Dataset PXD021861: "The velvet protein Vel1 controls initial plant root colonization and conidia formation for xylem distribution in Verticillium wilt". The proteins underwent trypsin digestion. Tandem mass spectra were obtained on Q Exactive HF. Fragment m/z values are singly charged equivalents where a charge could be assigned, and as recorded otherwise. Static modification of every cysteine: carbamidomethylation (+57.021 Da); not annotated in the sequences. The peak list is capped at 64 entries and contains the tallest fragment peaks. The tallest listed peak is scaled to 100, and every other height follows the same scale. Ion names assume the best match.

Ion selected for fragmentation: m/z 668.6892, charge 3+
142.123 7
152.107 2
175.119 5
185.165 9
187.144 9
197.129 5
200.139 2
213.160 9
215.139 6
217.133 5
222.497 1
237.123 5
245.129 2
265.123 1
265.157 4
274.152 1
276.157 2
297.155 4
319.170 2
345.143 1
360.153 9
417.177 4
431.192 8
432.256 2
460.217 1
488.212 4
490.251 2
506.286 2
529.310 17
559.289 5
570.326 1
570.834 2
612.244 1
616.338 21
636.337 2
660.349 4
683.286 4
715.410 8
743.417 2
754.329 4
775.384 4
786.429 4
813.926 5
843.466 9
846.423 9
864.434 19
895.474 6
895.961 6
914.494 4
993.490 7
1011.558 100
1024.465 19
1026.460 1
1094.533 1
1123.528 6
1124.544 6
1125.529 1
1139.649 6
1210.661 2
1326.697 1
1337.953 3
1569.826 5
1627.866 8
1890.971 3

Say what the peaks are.
- y1+, 175.119
- a2+, 187.144
- b2-H2O+, 197.129
- internal AK, 200.139
- b2+, 215.139
- internal PF-CO, 217.133
- internal PF, 245.129
- y5++, 265.157
- internal PAGA, 297.155
- internal PFD, 360.153
- internal GPFD, 417.177
- internal PFDA, 431.192
- y4+, 432.256
- y11++, 506.286
- y5+, 529.310
- internal PFDAK, 559.289
- y12++, 570.326
- y6+, 616.338
- y7+, 715.410
- y17++, 813.926
- y9+, 843.466
- y18++, 895.474
- y10+, 914.494
- b9+, 993.490
- y11+, 1011.558
- y12+, 1139.649
- y16+, 1569.826
- y19+, 1890.971

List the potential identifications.
LTYGPFDAKPAGAVSPASVR
Probability: 99%

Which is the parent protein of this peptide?
Dolichyl-diphosphooligosaccharide--protein glycosyltransferase subunit 1 (BJF96_g1962, A0A2J8E4Q9), residues 209 to 228.